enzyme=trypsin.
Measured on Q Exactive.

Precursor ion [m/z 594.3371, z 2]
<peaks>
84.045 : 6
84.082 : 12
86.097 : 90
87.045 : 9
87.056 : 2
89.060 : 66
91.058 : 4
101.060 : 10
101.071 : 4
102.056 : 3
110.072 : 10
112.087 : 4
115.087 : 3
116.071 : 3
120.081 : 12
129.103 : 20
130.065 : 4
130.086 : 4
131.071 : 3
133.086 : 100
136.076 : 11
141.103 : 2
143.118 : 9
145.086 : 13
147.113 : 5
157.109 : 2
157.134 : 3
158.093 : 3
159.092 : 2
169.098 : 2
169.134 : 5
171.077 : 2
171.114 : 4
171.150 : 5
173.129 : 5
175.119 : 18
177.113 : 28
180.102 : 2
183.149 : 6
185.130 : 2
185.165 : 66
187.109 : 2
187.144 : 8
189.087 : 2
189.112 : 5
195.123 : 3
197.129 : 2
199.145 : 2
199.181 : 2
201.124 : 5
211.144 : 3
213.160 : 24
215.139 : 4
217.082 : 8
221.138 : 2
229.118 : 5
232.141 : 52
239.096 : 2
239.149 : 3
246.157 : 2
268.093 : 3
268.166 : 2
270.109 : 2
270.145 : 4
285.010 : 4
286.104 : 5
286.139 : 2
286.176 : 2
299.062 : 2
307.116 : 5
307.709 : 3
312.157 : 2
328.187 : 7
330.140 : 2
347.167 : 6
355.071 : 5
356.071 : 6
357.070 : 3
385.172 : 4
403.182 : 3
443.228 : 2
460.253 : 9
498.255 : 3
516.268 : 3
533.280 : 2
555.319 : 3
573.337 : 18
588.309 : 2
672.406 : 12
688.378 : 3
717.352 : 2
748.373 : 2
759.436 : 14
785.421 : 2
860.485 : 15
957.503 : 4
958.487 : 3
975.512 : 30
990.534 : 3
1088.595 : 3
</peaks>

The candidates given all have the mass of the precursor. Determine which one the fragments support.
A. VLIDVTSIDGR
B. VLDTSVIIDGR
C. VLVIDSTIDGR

B fits best. The b and y ion matches total 7 for A, 13 for B and 7 for C.

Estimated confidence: 0.99
Peak labels:
y(1): 175.12
y(2): 232.14
y(3): 347.17
y(4): 460.25
y(5): 573.34
y(6): 672.41
y(7): 759.44
y(8): 860.49
y(9): 975.51
y(10): 1088.60
b(2): 213.16
b(3): 328.19
b(5): 516.27
y(1)-H2O: 157.11
y(1)-NH3: 158.09
y(3)-NH3: 330.14
y(4)-NH3: 443.23
y(9)-H2O: 957.50
y(9)-NH3: 958.49
b(5)-H2O: 498.26
a(2): 185.17
int(SV-H2O): 169.10
int(TS-H2O): 171.08
int(SV): 187.11
int(TS): 189.09
int(LD-CO): 201.12
int(DT): 217.08
int(LD): 229.12
int(IDG): 286.14
int(DTSV): 403.18
Imm-L/I: 86.10
Imm-R-NH3: 112.09